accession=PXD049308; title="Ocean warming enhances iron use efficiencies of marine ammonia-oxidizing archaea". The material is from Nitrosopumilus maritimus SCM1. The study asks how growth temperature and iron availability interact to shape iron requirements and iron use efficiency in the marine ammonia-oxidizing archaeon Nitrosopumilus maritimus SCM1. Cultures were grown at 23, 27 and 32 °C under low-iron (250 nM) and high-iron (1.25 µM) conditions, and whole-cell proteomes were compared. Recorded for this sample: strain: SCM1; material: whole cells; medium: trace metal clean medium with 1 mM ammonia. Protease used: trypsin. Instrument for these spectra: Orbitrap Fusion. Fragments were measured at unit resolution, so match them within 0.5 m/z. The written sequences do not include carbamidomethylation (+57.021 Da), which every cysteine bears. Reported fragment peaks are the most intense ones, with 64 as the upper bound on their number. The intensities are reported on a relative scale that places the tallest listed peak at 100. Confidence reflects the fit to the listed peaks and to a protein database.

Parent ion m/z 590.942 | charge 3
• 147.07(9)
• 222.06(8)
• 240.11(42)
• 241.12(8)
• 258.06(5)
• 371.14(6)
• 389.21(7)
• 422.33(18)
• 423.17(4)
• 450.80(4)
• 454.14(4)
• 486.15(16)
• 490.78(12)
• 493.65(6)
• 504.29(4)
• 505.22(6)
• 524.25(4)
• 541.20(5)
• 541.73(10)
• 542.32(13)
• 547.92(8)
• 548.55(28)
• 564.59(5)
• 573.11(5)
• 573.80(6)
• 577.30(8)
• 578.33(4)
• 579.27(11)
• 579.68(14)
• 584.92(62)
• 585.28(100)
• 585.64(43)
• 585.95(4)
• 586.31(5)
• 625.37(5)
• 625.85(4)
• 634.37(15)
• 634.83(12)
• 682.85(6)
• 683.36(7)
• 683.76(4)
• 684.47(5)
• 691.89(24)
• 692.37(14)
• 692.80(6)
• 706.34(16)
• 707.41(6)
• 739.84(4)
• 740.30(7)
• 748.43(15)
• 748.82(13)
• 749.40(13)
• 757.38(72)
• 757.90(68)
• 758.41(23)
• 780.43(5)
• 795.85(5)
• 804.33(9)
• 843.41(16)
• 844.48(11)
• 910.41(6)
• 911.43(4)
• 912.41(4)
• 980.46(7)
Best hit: EKMDVSTHHETNSQK (0.99)
Modifications: none
Calculated monoisotopic mass: 1769.8003 Da
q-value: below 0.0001
Protein: Formyl transferase domain protein (Nmar_0223, A9A2Z1)
Position in protein: 82-96
Neutral mass: 1769.804 Da
Fragment annotation: y(1) at 147.07, b(2)-18 at 240.11, b(3)-18 at 371.14, b(3) at 389.21, y(7)(2+) at 422.33, b(4)-18 at 486.15, y(8)(2+) at 490.78, b(4) at 504.29, y(9)(2+) at 541.73, y(5) at 577.30, y(10)(2+) at 584.92, y(11)(2+) at 634.37, y(12)(2+) at 691.89, y(6) at 706.34, y(6) M+1 at 707.41, y(13)(2+) at 757.38, b(14)-17(2+) or b(14)-18(2+) at 804.33, y(7) at 843.41, b(8)-18 at 910.41, y(8) at 980.46